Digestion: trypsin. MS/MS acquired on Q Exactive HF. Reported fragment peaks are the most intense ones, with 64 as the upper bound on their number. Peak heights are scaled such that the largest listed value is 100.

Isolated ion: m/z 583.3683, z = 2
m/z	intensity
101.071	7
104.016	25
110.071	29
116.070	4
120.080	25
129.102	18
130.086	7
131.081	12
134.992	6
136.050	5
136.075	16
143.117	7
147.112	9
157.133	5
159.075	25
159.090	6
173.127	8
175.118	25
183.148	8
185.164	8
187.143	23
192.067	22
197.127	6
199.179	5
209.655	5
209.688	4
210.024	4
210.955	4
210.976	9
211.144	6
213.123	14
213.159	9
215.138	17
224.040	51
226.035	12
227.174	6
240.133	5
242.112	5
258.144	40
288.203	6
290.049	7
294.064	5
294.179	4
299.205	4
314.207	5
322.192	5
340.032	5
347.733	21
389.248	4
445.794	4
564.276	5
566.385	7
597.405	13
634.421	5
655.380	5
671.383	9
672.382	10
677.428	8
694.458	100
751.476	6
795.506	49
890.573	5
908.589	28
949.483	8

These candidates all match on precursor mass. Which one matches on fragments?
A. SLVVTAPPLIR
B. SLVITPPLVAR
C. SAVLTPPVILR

(C)
Number of matched b and y ions: 2 for A, 1 for B and 10 for C.

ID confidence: confident, 99%
Assigned peaks: 131.08 (a2) | 159.08 (b2) | 175.12 (y1) | 185.16 (int. VL-28) | 187.14 (int. LT-28) | 197.13 (int. PV) | 199.18 (int. IL-28) | 213.16 (int. VL) | 215.14 (int. LT) | 227.17 (int. IL) | 240.13 (b3-18) | 258.14 (b3) | 288.20 (y2) | 294.18 (int. PPV) | 299.21 (y5(2+)) | 314.21 (int. VLT) | 347.73 (y6(2+)) | 389.25 (y7-18(2+)) | 445.79 (y8-18(2+)) | 597.41 (y5) | 677.43 (y6-17) | 694.46 (y6) | 795.51 (y7) | 890.57 (y8-18) | 908.59 (y8)